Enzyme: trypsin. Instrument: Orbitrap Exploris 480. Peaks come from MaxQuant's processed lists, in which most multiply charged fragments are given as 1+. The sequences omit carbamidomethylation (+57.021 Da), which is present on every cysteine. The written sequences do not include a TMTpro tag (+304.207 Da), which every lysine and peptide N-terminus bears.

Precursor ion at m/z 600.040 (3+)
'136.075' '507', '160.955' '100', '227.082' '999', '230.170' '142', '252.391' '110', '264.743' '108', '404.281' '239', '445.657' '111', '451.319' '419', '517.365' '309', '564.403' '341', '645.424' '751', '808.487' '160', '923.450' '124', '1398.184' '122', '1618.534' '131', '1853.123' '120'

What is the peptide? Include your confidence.
VIQYLNAQLK
How sure: firm, 99%

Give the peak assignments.
136.075 = imm. Y, 404.281 = b1, 451.319 = y1, 517.365 = b2, 564.403 = y2, 645.424 = b3, 808.487 = b4